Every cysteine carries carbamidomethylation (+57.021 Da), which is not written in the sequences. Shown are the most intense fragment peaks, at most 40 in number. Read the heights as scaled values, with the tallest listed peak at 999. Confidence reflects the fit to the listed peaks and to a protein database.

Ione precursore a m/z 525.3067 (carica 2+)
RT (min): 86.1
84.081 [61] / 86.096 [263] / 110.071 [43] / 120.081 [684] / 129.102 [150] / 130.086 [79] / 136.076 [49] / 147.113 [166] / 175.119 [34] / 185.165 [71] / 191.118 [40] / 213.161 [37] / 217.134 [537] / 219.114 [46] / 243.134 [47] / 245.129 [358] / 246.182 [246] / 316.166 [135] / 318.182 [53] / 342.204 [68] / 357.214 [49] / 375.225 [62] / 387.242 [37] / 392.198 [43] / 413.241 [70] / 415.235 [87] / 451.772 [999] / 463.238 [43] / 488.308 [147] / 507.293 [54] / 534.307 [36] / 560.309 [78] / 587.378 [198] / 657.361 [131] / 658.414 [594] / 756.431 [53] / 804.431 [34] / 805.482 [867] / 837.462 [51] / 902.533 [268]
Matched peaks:
84.081 → Imm-K-NH3
86.096 → Imm-L/I
120.081 → Imm-F
129.102 → y1-H2O
130.086 → y1-NH3
147.113 → y1
185.165 → int. VL-CO
191.118 → int. FA-CO
213.161 → int. VL
217.134 → a2
219.114 → int. FA
243.134 → int. LE
245.129 → b2
246.182 → y2
316.166 → int. PFA
318.182 → int. FAV
342.204 → int. VLE
357.214 → y3-H2O
375.225 → y3
392.198 → b3
413.241 → int. AVLE
415.235 → int. PFAV
451.772 → y8 2+
463.238 → b4
488.308 → y4
587.378 → y5
657.361 → int. PFAVLE
658.414 → y6
804.431 → b7
805.482 → y7
902.533 → y8
First choice: FPFAVLEVK, 99%
Mods: none | Calculated monoisotopic mass: 1048.5957 Da | Precursor mass error: +3.0 ppm | Explained intensity: 94% | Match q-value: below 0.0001 | Source protein: VTC domain-containing protein (TGME49_299080, S8GSS4) | Location: 786-794 | Species: Toxoplasma gondii | Neutral mass: 1048.599 Da | Order not shown by the fragments: none

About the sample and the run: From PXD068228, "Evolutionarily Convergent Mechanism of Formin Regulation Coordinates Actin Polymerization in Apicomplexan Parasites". Species of origin: Toxoplasma gondii ME49. Conditions of this sample: strain: ME49; extract: in-gel tryptic digest. Peptides were produced with trypsin as the protease. Measured on Orbitrap Eclipse.